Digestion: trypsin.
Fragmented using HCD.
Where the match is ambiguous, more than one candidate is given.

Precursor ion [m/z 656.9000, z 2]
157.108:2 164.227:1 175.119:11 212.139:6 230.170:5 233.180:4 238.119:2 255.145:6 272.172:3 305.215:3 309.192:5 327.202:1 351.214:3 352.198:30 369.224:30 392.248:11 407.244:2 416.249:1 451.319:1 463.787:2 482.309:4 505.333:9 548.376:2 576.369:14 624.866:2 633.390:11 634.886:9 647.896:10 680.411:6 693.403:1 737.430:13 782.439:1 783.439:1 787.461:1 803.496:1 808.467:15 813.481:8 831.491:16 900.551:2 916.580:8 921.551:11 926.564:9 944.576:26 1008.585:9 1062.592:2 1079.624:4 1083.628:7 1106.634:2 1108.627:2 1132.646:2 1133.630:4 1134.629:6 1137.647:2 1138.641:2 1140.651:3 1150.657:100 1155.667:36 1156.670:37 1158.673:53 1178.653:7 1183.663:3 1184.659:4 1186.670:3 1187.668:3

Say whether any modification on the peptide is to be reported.
Yes, record a TMTpro tag on the N-terminus.

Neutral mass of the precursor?
1311.785 Da, where the mass equals 2 times (m/z − 1.00728).

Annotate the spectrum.
157.108 y1-H2O, 175.119 y1, 255.145 y2-NH3, 272.172 y2, 305.215 intact tag, 351.214 y3-H2O, 352.198 y3-NH3, 369.224 y3, 392.248 b1, 482.309 y4, 505.333 b2, 548.376 a3, 576.369 b3, 633.390 b4, 647.896 precursor-H2O++, 680.411 y6, 737.430 y7, 803.496 a6, 808.467 y8, 813.481 b6-H2O, 831.491 b6, 916.580 a7, 921.551 y9, 926.564 b7-H2O, 944.576 b7

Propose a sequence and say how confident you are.
[TMTpro]-SLAGPTIPPR
Match probability: 99%
Runners-up: none in contention

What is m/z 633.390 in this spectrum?
At m/z 633.390: b4, corresponding to the first 4 residues (SLAG), charge 1+.

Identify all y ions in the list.
y1, y2, y3, y4, y6, y7, y8 and y9.

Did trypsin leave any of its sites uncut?
Missed cleavages: none.